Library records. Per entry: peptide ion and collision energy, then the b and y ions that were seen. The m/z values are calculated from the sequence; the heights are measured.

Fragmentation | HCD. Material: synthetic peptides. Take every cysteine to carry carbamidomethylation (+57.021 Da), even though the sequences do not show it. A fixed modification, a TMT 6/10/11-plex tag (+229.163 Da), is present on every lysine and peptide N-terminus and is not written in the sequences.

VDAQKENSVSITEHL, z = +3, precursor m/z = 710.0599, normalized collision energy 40
m/z 132.102 | relInt 3 | annotation y1
m/z 269.161 | relInt 95 | annotation y2
m/z 329.239 | relInt 22 | annotation b1
m/z 398.203 | relInt 5 | annotation y3
m/z 444.266 | relInt 55 | annotation b2
m/z 499.251 | relInt 8 | annotation y4
m/z 500.813 | relInt 21 | annotation b5^2
m/z 515.303 | relInt 13 | annotation b3
m/z 565.335 | relInt 29 | annotation b6^2
m/z 622.356 | relInt 42 | annotation b7^2
m/z 643.361 | relInt 22 | annotation b4
m/z 665.872 | relInt 82 | annotation b8^2
m/z 715.406 | relInt 63 | annotation b9^2
m/z 758.922 | relInt 100 | annotation b10^2
m/z 815.464 | relInt 20 | annotation b11^2
m/z 865.988 | relInt 15 | annotation b12^2
m/z 930.509 | relInt 9 | annotation b13^2

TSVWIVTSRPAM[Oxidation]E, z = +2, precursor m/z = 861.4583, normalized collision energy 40
m/z 148.060 | relInt 9 | annotation y1
m/z 295.096 | relInt 31 | annotation y2
m/z 331.218 | relInt 55 | annotation b1
m/z 366.133 | relInt 8 | annotation y3
m/z 404.187 | relInt 4 | annotation y7^2
m/z 418.250 | relInt 88 | annotation b2
m/z 463.186 | relInt 23 | annotation y4
m/z 517.318 | relInt 91 | annotation b3
m/z 630.369 | relInt 33 | annotation b9^2
m/z 703.398 | relInt 100 | annotation b4
m/z 714.414 | relInt 13 | annotation b11^2
m/z 787.932 | relInt 3 | annotation b12^2
m/z 816.482 | relInt 73 | annotation b5
m/z 915.550 | relInt 30 | annotation b6
m/z 1016.598 | relInt 8 | annotation b7
m/z 1103.630 | relInt 6 | annotation b8

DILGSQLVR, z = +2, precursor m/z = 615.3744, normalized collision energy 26
m/z 175.119 | relInt 100 | annotation y1
m/z 258.169 | relInt 2 | annotation y4^2
m/z 274.187 | relInt 6 | annotation y2
m/z 345.197 | relInt 64 | annotation b1
m/z 387.271 | relInt 4 | annotation y3
m/z 458.281 | relInt 38 | annotation b2
m/z 571.365 | relInt 47 | annotation b3
m/z 602.362 | relInt 6 | annotation y5
m/z 628.387 | relInt 17 | annotation b4
m/z 659.383 | relInt 42 | annotation y6
m/z 715.419 | relInt 13 | annotation b5
m/z 772.468 | relInt 42 | annotation y7
m/z 843.477 | relInt 63 | annotation b6
m/z 885.552 | relInt 62 | annotation y8
m/z 956.561 | relInt 60 | annotation b7
m/z 1055.630 | relInt 54 | annotation b8

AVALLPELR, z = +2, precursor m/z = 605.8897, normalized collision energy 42
m/z 175.119 | relInt 65 | annotation y1
m/z 288.203 | relInt 100 | annotation y2
m/z 301.207 | relInt 50 | annotation b1
m/z 400.276 | relInt 35 | annotation b2
m/z 417.246 | relInt 1 | annotation y3
m/z 471.313 | relInt 71 | annotation b3
m/z 514.298 | relInt 17 | annotation y4
m/z 584.397 | relInt 81 | annotation b4
m/z 627.382 | relInt 7 | annotation y5
m/z 697.481 | relInt 39 | annotation b5
m/z 740.466 | relInt 6 | annotation y6
m/z 811.504 | relInt 12 | annotation y7
m/z 910.572 | relInt 10 | annotation y8
m/z 923.576 | relInt 6 | annotation b7

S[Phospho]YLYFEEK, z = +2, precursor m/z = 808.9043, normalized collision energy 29
m/z 376.276 | relInt 97 | annotation y1
m/z 397.169 | relInt 99 | annotation b1
m/z 505.318 | relInt 75 | annotation y2
m/z 560.232 | relInt 12 | annotation b2
m/z 634.361 | relInt 58 | annotation y3
m/z 673.316 | relInt 54 | annotation b3
m/z 781.429 | relInt 100 | annotation y4
m/z 836.379 | relInt 39 | annotation b4
m/z 944.493 | relInt 94 | annotation y5
m/z 983.448 | relInt 18 | annotation b5
m/z 1057.577 | relInt 56 | annotation y6
m/z 1112.490 | relInt 15 | annotation b6
m/z 1220.640 | relInt 69 | annotation y7
m/z 1241.533 | relInt 14 | annotation b7

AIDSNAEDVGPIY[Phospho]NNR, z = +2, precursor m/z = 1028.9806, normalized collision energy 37
m/z 175.119 | relInt 34 | annotation y1
m/z 289.162 | relInt 11 | annotation y2
m/z 301.207 | relInt 80 | annotation b1
m/z 403.205 | relInt 9 | annotation y3
m/z 414.291 | relInt 34 | annotation b2
m/z 529.318 | relInt 100 | annotation b3
m/z 616.350 | relInt 12 | annotation b4
m/z 646.234 | relInt 9 | annotation y4
m/z 856.371 | relInt 16 | annotation y6
m/z 913.393 | relInt 28 | annotation y7
m/z 1012.461 | relInt 54 | annotation y8
m/z 1045.500 | relInt 63 | annotation b8
m/z 1144.568 | relInt 14 | annotation b9
m/z 1201.590 | relInt 15 | annotation b10
m/z 1327.568 | relInt 7 | annotation y11
m/z 1411.727 | relInt 2 | annotation b12
m/z 1441.611 | relInt 3 | annotation y12
m/z 1528.643 | relInt 15 | annotation y13
m/z 1643.670 | relInt 4 | annotation y14
m/z 1756.754 | relInt 2 | annotation y15
m/z 1882.842 | relInt 3 | annotation b15

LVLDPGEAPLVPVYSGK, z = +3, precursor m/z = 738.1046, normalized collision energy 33
m/z 343.254 | relInt 4 | annotation b1
m/z 376.276 | relInt 7 | annotation y1
m/z 433.297 | relInt 15 | annotation y2
m/z 440.260 | relInt 10 | annotation y6^2
m/z 442.323 | relInt 6 | annotation b2
m/z 489.795 | relInt 2 | annotation y7^2
m/z 520.329 | relInt 23 | annotation y3
m/z 555.407 | relInt 10 | annotation b3
m/z 670.434 | relInt 67 | annotation b4
m/z 683.393 | relInt 36 | annotation y4
m/z 782.461 | relInt 8 | annotation y5
m/z 824.508 | relInt 9 | annotation b6
m/z 879.514 | relInt 100 | annotation y6
m/z 953.551 | relInt 27 | annotation b7
m/z 978.582 | relInt 5 | annotation y7
m/z 1024.588 | relInt 54 | annotation b8
m/z 1188.719 | relInt 2 | annotation y9
m/z 1234.724 | relInt 9 | annotation b10
m/z 1333.793 | relInt 7 | annotation b11

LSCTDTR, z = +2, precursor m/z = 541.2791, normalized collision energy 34
m/z 175.119 | relInt 5 | annotation y1
m/z 276.167 | relInt 100 | annotation y2
m/z 343.254 | relInt 6 | annotation b1
m/z 430.286 | relInt 2 | annotation b2
m/z 590.317 | relInt 2 | annotation b3
m/z 691.365 | relInt 2 | annotation b4
m/z 739.304 | relInt 3 | annotation y6
m/z 806.392 | relInt 71 | annotation b5
m/z 907.439 | relInt 2 | annotation b6

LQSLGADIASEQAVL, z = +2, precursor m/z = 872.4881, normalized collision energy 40
m/z 132.102 | relInt 1 | annotation y1
m/z 231.170 | relInt 2 | annotation y2
m/z 343.254 | relInt 9 | annotation b1
m/z 471.313 | relInt 16 | annotation b2
m/z 558.345 | relInt 16 | annotation b3
m/z 671.429 | relInt 20 | annotation b4
m/z 728.450 | relInt 17 | annotation b5
m/z 799.488 | relInt 12 | annotation b6
m/z 914.514 | relInt 100 | annotation b7
m/z 1027.599 | relInt 15 | annotation b8
m/z 1098.636 | relInt 10 | annotation b9
m/z 1185.668 | relInt 3 | annotation b10
m/z 1314.710 | relInt 3 | annotation b11

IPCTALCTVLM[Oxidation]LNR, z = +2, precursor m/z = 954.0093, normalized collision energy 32
m/z 175.119 | relInt 8 | annotation y1
m/z 289.162 | relInt 2 | annotation y2
m/z 343.254 | relInt 100 | annotation b1
m/z 402.246 | relInt 2 | annotation y3
m/z 440.307 | relInt 1 | annotation b2
m/z 600.338 | relInt 2 | annotation b3
m/z 662.365 | relInt 3 | annotation y5
m/z 701.385 | relInt 3 | annotation b4
m/z 761.434 | relInt 2 | annotation y6
m/z 772.422 | relInt 3 | annotation b5
m/z 782.886 | relInt 11 | annotation y13^2
m/z 862.482 | relInt 3 | annotation y7
m/z 885.507 | relInt 3 | annotation b6
m/z 1022.512 | relInt 5 | annotation y8
m/z 1045.537 | relInt 1 | annotation b7
m/z 1135.596 | relInt 3 | annotation y9
m/z 1146.585 | relInt 2 | annotation b8
m/z 1206.633 | relInt 2 | annotation y10
m/z 1245.653 | relInt 4 | annotation b9
m/z 1307.681 | relInt 3 | annotation y11
m/z 1358.737 | relInt 2 | annotation b10
m/z 1467.712 | relInt 2 | annotation y12
m/z 1564.764 | relInt 38 | annotation y13
m/z 1732.900 | relInt 2 | annotation b13

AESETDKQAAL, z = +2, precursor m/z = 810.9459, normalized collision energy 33
m/z 301.207 | relInt 25 | annotation b1
m/z 430.250 | relInt 22 | annotation b2
m/z 517.282 | relInt 6 | annotation b3
m/z 596.325 | relInt 6 | annotation y9^2
m/z 610.332 | relInt 21 | annotation b7^2
m/z 646.325 | relInt 12 | annotation b4
m/z 674.361 | relInt 60 | annotation b8^2
m/z 709.880 | relInt 87 | annotation b9^2
m/z 745.399 | relInt 100 | annotation b10^2
m/z 747.372 | relInt 6 | annotation b5
m/z 759.493 | relInt 54 | annotation y5
m/z 862.399 | relInt 62 | annotation b6
m/z 874.520 | relInt 7 | annotation y6
m/z 975.567 | relInt 9 | annotation y7
m/z 1104.610 | relInt 5 | annotation y8
m/z 1191.642 | relInt 19 | annotation y9
m/z 1320.684 | relInt 12 | annotation y10

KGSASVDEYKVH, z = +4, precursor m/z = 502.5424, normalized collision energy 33
m/z 156.077 | relInt 71 | annotation y1
m/z 255.145 | relInt 10 | annotation y2
m/z 294.218 | relInt 2 | annotation b1^2
m/z 306.705 | relInt 3 | annotation y3^2
m/z 366.244 | relInt 2 | annotation b3^2
m/z 388.237 | relInt 5 | annotation y4^2
m/z 401.763 | relInt 3 | annotation b4^2
m/z 445.279 | relInt 13 | annotation b5^2
m/z 452.758 | relInt 8 | annotation y5^2
m/z 494.813 | relInt 8 | annotation b6^2
m/z 510.272 | relInt 1 | annotation y6^2
m/z 552.327 | relInt 41 | annotation b7^2
m/z 585.008 | relInt 100 | annotation b10^3
m/z 612.403 | relInt 4 | annotation y3
m/z 616.848 | relInt 24 | annotation b8^2
m/z 618.031 | relInt 57 | annotation b11^3
m/z 698.380 | relInt 4 | annotation b9^2
m/z 775.466 | relInt 1 | annotation y4